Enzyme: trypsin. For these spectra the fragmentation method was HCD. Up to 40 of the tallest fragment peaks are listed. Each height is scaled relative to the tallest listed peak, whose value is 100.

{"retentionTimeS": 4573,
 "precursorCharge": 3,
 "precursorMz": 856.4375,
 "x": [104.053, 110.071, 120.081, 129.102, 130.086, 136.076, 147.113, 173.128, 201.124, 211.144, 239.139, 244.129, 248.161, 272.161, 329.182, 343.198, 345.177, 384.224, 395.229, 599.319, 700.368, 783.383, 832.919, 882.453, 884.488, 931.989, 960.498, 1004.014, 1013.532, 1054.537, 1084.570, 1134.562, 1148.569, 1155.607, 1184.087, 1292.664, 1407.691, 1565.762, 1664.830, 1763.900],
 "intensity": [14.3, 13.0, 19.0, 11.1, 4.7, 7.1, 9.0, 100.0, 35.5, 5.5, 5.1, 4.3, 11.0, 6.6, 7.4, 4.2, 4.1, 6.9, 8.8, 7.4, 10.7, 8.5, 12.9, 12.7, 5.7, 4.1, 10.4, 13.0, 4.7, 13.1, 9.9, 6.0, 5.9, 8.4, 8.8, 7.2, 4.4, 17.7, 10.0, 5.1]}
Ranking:
  SIAGMTSGVVVGTDHAAEAITGFFTK	0.99
PTMs: none; Formula: C113H179N29O37S; Monoisotopic mass: 2566.2737 Da; Intensity explained: 93%; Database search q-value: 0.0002; Observed mass: 2566.291 Da; Peptide ends: one end was not made by the enzyme; Order not shown by the fragments: S1-I2, G12-T13, A19-I20, G22-F23
Ion assignments: 147.113 -> y(1) | 248.161 -> y(2) | 395.229 -> y(3) | 599.319 -> y(5) | 700.368 -> y(6) | 884.488 -> y(8) | 1013.532 -> y(9) | 1084.570 -> y(10) | 1155.607 -> y(11) | 1292.664 -> y(12) | 1407.691 -> y(13) | 1565.762 -> y(15) | 783.383 -> y(15)^2 | 1664.830 -> y(16) | 832.919 -> y(16)^2 | 1763.900 -> y(17) | 882.453 -> y(17)^2 | 931.989 -> y(18)^2 | 960.498 -> y(19)^2 | 1004.014 -> y(20)^2 | 1054.537 -> y(21)^2 | 1148.569 -> y(23)^2 | 1184.087 -> y(24)^2 | 201.124 -> b(2) | 272.161 -> b(3) | 329.182 -> b(4) | 129.102 -> y(1)-H2O | 130.086 -> y(1)-NH3 | 173.128 -> a(2) | 244.129 -> internal-SGV | 343.198 -> internal-SGVV | 345.177 -> internal-TSGV | 104.053 -> Imm-M | 110.071 -> Imm-H | 120.081 -> Imm-F